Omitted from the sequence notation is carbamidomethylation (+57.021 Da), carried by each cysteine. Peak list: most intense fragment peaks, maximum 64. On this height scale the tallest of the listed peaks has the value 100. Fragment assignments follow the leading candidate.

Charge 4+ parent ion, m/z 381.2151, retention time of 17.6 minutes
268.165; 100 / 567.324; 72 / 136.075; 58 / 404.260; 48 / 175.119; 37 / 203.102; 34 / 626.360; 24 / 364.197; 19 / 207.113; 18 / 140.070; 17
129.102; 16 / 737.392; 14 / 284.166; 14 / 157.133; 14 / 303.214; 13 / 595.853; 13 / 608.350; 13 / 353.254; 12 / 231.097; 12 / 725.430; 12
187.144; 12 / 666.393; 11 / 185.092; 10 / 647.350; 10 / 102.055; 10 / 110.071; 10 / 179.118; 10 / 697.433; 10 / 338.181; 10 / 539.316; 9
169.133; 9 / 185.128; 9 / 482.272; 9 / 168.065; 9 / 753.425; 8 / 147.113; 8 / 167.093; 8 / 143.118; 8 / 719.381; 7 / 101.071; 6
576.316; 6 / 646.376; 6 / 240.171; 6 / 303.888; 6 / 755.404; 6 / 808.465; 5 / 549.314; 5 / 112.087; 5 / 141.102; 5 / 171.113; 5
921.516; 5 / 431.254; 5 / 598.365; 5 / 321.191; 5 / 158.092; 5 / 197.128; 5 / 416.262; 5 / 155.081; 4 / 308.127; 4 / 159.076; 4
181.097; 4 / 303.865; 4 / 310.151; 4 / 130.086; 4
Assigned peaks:
ion	m/z
immonium E	102.06
immonium R-NH3	112.09
immonium Y	136.08
y(1)-NH3	158.09
internal-AS	159.08
y(1)	175.12
a(2)	203.10
b(2)	231.10
y(4)²⁺	284.17
y(2)	303.21
y(3)	404.26
y(11)³⁺	431.25
y(9)²⁺	539.32
y(4)-H2O	549.31
y(4)	567.32
y(10)²⁺	595.85
y(11)²⁺	646.38
y(5)	666.39
y(6)	753.43
y(8)	921.52
Possible peptides:
  TETIRPASVYTKR	0.99
PTMs: none
Elemental formula: C66H112N20O21
Monoisotopic mass: 1520.8311 Da
Error: +0.1 ppm
Explained intensity: 44%
Protein: Carnitine O-palmitoyltransferase 2, mitochondrial (CPT2, P23786)
Protein positions: 499-511
Protein's organism: Homo sapiens
Stretches of unproven order: T1-E2, P6-A7

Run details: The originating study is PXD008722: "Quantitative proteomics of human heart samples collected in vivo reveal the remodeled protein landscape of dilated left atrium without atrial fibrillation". The specimen is from Homo sapiens. Conditions of this sample: material: right atrium biopsy; clinical group: mitral valve regurgitation; fraction: 11. The proteins were cleaved with trypsin. Fragmentation by HCD; spectra measured on Q Exactive.